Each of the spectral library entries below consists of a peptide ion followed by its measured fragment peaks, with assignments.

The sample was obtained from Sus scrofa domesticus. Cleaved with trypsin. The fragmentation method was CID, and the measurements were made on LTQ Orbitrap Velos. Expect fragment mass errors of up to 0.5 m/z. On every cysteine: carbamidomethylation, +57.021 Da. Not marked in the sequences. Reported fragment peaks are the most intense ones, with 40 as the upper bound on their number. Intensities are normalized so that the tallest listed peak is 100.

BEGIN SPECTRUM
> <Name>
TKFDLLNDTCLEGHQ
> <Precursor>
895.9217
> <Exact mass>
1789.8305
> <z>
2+
pic 341.27 intensité 30 "y3"
pic 377.42 intensité 43 "b3"
pic 470.22 intensité 33 "y4"
pic 474.52 intensité 22 "b4-H2O or b8^2"
pic 492.25 intensité 29 "b4"
pic 583.36 intensité 28 "y5"
pic 593.62 intensité 33
pic 605.48 intensité 45 "b5"
pic 674.42 intensité 24
pic 700.56 intensité 26 "b6-H2O"
pic 701.40 intensité 24
pic 718.53 intensité 59 "b6"
pic 800.38 intensité 22
pic 809.14 intensité 56
pic 810.11 intensité 32
pic 832.57 intensité 25 "b7"
pic 844.43 intensité 82 "y7"
pic 845.25 intensité 43 "y7 isotope"
pic 845.94 intensité 26
pic 947.67 intensité 53 "b8"
pic 948.62 intensité 33 "b8 isotope"
pic 959.56 intensité 33 "y8"
pic 1031.69 intensité 23 "b9-NH3"
pic 1040.54 intensité 32
pic 1073.47 intensité 100 "y9"
pic 1074.47 intensité 85 "y9 isotope"
pic 1075.35 intensité 29
pic 1168.65 intensité 31
pic 1186.77 intensité 92 "y10"
pic 1187.69 intensité 58 "y10 isotope"
pic 1299.76 intensité 31 "y11"
pic 1300.75 intensité 24 "y11 isotope"
pic 1414.67 intensité 57 "y12"
pic 1416.65 intensité 33
pic 1450.68 intensité 34 "b12"
pic 1451.74 intensité 39
pic 1508.08 intensité 32 "b13"
pic 1561.87 intensité 85 "y13"
pic 1562.74 intensité 34 "y13 isotope"
pic 1563.66 intensité 23
END SPECTRUM
Confidence: 99%

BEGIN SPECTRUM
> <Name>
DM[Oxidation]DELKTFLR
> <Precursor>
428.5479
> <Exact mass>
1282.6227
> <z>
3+
pic 129.11 intensité 4
pic 181.92 intensité 17
pic 209.06 intensité 4
pic 237.11 intensité 5
pic 242.22 intensité 5
pic 246.20 intensité 3
pic 263.17 intensité 8 "b2"
pic 268.80 intensité 5
pic 288.35 intensité 13 "y2"
pic 319.03 intensité 4
pic 332.92 intensité 4 "y5^2"
pic 341.16 intensité 11
pic 343.15 intensité 7
pic 344.67 intensité 4
pic 359.06 intensité 100
pic 360.17 intensité 5
pic 362.26 intensité 4
pic 365.53 intensité 3
pic 368.91 intensité 6
pic 375.49 intensité 8
pic 380.38 intensité 9 "y6-H2O^2"
pic 389.58 intensité 32 "y6^2"
pic 395.57 intensité 20
pic 396.60 intensité 4
pic 401.55 intensité 18
pic 402.43 intensité 3
pic 435.44 intensité 14 "y3"
pic 436.38 intensité 7
pic 444.80 intensité 7
pic 454.03 intensité 19 "y7^2"
pic 484.84 intensité 5
pic 502.27 intensité 5
pic 502.99 intensité 8
pic 507.18 intensité 6 "b4"
pic 508.48 intensité 4
pic 511.45 intensité 75 "y8^2"
pic 512.52 intensité 5
pic 536.38 intensité 20 "y4"
pic 537.45 intensité 4 "y4 isotope"
pic 538.41 intensité 4
END SPECTRUM
Confidence: 99%

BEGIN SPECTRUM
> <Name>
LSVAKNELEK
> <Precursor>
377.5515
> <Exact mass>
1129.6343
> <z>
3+
pic 120.09 intensité 2
pic 125.13 intensité 9
pic 129.06 intensité 7 "y1-H2O"
pic 138.15 intensité 2
pic 155.14 intensité 2
pic 173.16 intensité 15 "a2"
pic 201.16 intensité 13 "b2"
pic 258.28 intensité 3 "y2-H2O"
pic 263.66 intensité 2
pic 281.52 intensité 2
pic 282.32 intensité 2 "b3-H2O"
pic 333.94 intensité 2
pic 336.54 intensité 1
pic 389.39 intensité 1
pic 392.02 intensité 2
pic 404.00 intensité 2
pic 407.61 intensité 2
pic 409.25 intensité 2
pic 411.35 intensité 1
pic 416.45 intensité 11 "y7^2"
pic 417.27 intensité 2
pic 421.43 intensité 5
pic 422.58 intensité 2
pic 435.38 intensité 2
pic 436.82 intensité 7
pic 443.28 intensité 3
pic 445.31 intensité 2
pic 456.30 intensité 4
pic 465.92 intensité 100 "y8^2"
pic 466.88 intensité 7
pic 470.80 intensité 2
pic 492.81 intensité 2 "b9^2"
pic 500.50 intensité 9 "y9-H2O^2 or y4-H2O"
pic 501.76 intensité 3
pic 502.56 intensité 2
pic 509.41 intensité 74 "y9^2"
pic 510.31 intensité 3
pic 514.42 intensité 19
pic 518.35 intensité 3 "y4"
pic 632.43 intensité 3 "y5"
END SPECTRUM
Confidence: 99%